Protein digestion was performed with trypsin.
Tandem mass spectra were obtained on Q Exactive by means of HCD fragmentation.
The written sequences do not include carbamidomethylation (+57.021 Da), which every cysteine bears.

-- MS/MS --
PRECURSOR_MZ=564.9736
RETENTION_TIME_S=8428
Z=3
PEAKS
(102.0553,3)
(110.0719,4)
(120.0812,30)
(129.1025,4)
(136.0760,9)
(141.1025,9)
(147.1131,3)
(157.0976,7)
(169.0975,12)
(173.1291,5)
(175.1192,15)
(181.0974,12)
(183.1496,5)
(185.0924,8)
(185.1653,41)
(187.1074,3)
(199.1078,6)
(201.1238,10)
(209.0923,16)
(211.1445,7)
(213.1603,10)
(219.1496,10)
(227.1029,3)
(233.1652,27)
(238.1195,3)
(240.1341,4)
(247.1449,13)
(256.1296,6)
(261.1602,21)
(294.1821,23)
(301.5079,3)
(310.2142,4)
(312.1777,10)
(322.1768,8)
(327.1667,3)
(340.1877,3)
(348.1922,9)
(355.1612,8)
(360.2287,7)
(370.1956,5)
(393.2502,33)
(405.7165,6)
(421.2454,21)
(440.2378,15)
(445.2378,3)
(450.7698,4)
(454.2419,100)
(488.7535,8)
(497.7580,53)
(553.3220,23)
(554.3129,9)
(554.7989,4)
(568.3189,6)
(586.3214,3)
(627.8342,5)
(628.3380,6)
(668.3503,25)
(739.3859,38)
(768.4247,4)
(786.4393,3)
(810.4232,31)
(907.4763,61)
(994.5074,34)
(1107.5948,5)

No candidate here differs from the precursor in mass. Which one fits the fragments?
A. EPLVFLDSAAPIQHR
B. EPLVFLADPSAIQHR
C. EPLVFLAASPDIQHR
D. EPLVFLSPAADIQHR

D

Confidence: 0.99
Annotation: y1 175.12, y2 312.18, y3 440.24, y4 553.32, y5 668.35, y6 739.39, y6^2+ 370.20, y7 810.42, y7^2+ 405.72, y8 907.48, y8^2+ 454.24, y9 994.51, y9^2+ 497.76, y10 1107.59, y11^2+ 627.83, b2 227.10, b3 340.19, b5 586.32, b7 786.44, y8-H2O^2+ 445.24, y9-H2O^2+ 488.75, b2-H2O 209.09, b3-H2O 322.18, b4-H2O 421.25, b5-H2O 568.32, b7-H2O 768.42, a1 102.06, a2 199.11, int(PA-CO) 141.10, int(SP-CO) 157.10, int(PA) 169.10, int(LS-CO) 173.13, int(PL-CO) 183.15, int(SP) 185.09, int(LV-CO) 185.17, int(LS) 201.12, int(PL) 211.14, int(LV) 213.16, int(VF-CO) 219.15, int(FL-CO) 233.17, int(SPA-H2O) 238.12, int(PAA) 240.13, int(VF) 247.14, int(SPA) 256.13, int(FL) 261.16, int(PLV) 310.21, int(SPAA) 327.17, int(FLS) 348.19, int(PAAD) 355.16, int(LVF) 360.23, imm(H) 110.07, imm(F) 120.08, y11^2+ 13C 628.34